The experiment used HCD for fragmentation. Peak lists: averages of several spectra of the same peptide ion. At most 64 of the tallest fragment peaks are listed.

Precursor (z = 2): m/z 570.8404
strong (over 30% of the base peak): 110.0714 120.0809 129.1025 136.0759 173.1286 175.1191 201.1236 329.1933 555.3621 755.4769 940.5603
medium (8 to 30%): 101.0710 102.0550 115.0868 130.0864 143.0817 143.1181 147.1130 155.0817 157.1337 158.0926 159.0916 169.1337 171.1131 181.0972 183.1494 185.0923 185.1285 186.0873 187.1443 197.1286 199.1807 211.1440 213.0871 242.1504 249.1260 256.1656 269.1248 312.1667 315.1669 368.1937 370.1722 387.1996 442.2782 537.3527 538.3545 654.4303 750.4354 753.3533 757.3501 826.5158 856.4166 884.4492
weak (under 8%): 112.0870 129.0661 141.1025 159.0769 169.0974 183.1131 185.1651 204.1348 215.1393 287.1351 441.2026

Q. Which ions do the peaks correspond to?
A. [(112.09, "immonium R-NH3"), (155.08, "internal PG"), (158.09, "y(1)-NH3"), (173.13, "a(2)"), (175.12, "y(1)"), (183.11, "b(2)-H2O"), (183.15, "internal IP-CO"), (186.09, "internal NA"), (201.12, "b(2)"), (211.14, "internal IP"), (269.12, "internal NAT-H2O"), (287.14, "internal NAT"), (312.17, "y(3)-NH3"), (315.17, "b(3)"), (329.19, "y(3)"), (368.19, "b(4)-H2O"), (442.28, "y(4)"), (555.36, "y(5)"), (654.43, "y(6)"), (755.48, "y(7)"), (826.52, "y(8)"), (940.56, "y(9)")]

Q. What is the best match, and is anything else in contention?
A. TVNATVLIPGR, probability 99%

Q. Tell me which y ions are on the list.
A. y1, y3, y4, y5, y6, y7, y8 and y9.

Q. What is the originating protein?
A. LPS-assembly lipoprotein LptE (lptE, P0ADC1), residues 103 to 113.

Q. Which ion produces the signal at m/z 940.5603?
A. The ion y(9) gives the peak at m/z 940.5603; it corresponds to the last 9 residues (NATVLIPGR), charge 1+.

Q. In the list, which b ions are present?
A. b2 and b3.